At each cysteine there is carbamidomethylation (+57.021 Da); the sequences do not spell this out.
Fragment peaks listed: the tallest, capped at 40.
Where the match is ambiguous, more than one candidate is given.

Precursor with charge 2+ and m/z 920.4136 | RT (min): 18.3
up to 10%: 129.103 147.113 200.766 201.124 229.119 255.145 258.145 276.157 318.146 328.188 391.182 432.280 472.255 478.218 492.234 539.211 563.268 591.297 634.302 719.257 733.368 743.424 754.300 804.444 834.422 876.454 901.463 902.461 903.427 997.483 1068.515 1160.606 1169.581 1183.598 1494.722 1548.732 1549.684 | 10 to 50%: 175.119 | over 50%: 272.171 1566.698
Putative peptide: EPENSNTAYTVAATDEK [fairly high, 90%]
Elemental formula: C76H118N20O33
Calculated monoisotopic mass: 1838.8170 Da
Precursor error: -2.4 ppm
Share of listed intensity explained: 14%
Cleavages seen: 11 of 16
Precursor neutral mass: 1838.813 Da
Order not fixed by the main ion series: E1-N6
Labelled peaks:
  129.10 y1-H2O
  147.11 y1
  258.15 y2-H2O
  276.16 y2
  391.18 y3
  492.23 y4
  539.21 b5-H2O
  563.27 y5
  634.30 y6
  733.37 y7
  754.30 b7-H2O
  834.42 y8
  997.48 y9
  1068.52 y10
  1169.58 y11

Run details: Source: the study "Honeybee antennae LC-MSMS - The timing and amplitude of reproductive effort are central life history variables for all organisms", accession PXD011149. Derived from Apis mellifera. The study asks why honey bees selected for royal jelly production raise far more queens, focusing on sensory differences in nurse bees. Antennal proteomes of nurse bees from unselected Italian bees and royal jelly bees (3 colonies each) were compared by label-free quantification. The digesting enzyme was trypsin. Acquisition instrument: Q Exactive.